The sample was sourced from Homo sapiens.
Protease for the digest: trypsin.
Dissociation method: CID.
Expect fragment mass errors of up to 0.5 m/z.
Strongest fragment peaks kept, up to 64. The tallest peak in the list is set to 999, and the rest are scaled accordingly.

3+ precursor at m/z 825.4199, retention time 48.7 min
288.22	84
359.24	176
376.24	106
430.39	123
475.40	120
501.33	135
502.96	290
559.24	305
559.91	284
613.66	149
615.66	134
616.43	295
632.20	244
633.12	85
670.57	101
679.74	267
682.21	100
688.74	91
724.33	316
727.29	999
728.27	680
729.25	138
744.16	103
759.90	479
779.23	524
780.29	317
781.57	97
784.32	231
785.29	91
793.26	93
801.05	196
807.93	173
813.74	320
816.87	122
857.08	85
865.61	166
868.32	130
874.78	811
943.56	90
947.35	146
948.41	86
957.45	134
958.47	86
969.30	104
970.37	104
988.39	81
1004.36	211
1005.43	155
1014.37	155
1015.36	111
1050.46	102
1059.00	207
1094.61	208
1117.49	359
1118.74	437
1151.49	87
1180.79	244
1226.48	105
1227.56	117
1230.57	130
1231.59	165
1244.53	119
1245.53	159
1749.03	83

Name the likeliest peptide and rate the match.
(+229.16)-C(+57.02)IEFPAGLIDDGETPEAAALR - 99%

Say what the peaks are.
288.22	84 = y2
359.24	176 = y3
376.24	106 = ?
430.39	123 = ?
475.40	120 = ?
501.33	135 = y5
502.96	290 = ?
559.24	305 = b8(2+)
559.91	284 = ?
613.66	149 = y12-H2O(2+)
615.66	134 = ?
616.43	295 = ?
632.20	244 = b3
633.12	85 = b3 isotope
670.57	101 = ?
679.74	267 = y13(2+)
682.21	100 = ?
688.74	91 = ?
724.33	316 = ?
727.29	999 = y7
728.27	680 = ?
729.25	138 = ?
744.16	103 = ?
759.90	479 = ?
779.23	524 = b4
780.29	317 = b4 isotope
781.57	97 = ?
784.32	231 = ?
785.29	91 = ?
793.26	93 = ?
801.05	196 = ?
807.93	173 = ?
813.74	320 = ?
816.87	122 = ?
857.08	85 = ?
865.61	166 = ?
868.32	130 = ?
874.78	811 = b14(2+)
943.56	90 = ?
947.35	146 = b6
948.41	86 = b6 isotope
957.45	134 = y9
958.47	86 = y9 isotope
969.30	104 = ?
970.37	104 = ?
988.39	81 = ?
1004.36	211 = b7
1005.43	155 = b7 isotope
1014.37	155 = y10
1015.36	111 = y10 isotope
1050.46	102 = ?
1059.00	207 = ?
1094.61	208 = ?
1117.49	359 = b8
1118.74	437 = ?
1151.49	87 = ?
1180.79	244 = ?
1226.48	105 = y12-H2O
1227.56	117 = ?
1230.57	130 = b9
1231.59	165 = ?
1244.53	119 = y12
1245.53	159 = ?
1749.03	83 = ?

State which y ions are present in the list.
y2, y3, y5, y7, y9, y10, y12 and y13.